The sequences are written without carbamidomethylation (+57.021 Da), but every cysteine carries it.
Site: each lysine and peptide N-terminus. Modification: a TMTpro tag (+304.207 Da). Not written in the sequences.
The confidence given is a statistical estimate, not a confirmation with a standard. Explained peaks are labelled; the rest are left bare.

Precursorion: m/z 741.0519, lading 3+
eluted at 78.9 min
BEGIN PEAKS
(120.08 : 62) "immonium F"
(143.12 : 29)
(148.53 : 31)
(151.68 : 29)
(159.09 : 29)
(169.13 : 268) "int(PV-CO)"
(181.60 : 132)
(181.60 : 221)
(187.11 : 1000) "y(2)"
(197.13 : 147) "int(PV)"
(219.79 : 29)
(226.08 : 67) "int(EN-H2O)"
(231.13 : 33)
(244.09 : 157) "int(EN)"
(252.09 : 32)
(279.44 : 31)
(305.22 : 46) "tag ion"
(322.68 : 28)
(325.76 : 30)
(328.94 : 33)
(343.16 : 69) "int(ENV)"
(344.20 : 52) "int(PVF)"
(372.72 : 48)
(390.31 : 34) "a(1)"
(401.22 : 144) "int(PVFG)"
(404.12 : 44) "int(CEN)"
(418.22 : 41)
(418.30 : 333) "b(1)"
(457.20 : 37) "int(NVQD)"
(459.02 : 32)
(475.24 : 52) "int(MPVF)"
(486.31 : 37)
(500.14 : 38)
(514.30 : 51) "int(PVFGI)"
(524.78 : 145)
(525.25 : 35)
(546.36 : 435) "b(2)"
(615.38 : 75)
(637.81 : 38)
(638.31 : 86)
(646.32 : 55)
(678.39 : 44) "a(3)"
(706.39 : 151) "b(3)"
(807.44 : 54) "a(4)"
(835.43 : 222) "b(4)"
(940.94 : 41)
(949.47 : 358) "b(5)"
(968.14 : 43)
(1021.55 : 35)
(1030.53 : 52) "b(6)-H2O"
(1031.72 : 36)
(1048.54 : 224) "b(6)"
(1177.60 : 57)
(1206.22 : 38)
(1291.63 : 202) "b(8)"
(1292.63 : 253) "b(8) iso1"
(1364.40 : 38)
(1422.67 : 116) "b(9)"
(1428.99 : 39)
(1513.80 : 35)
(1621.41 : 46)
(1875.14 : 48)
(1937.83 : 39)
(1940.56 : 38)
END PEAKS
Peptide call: LQCENVQDMPVFGIVPA
Conf.: 0.99
Molecular formula: C92[13C]7H158N22[15N]2O29S2 | Calculated mass: 2220.1244 Da | Mass error: +4.3 ppm | Explained intensity: 72% | Backbone bonds with an ion: 9 of 16 | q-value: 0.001 | Protein match: Disintegrin and metalloproteinase domain-containing protein 9 (Adam9, Q61072) | Position in protein: 573-589 | Cleavage: one end was not made by the enzyme | Order not fixed by the main ion series: Q7-D8, P10-V15, P16-A17

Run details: In terms of species, the sample is from Mus musculus. The sample: multiplex: pooled TMTpro-16plex channels of mixed experimental conditions. Protein cleavage by trypsin. Spectra were recorded on Orbitrap Eclipse using HCD fragmentation.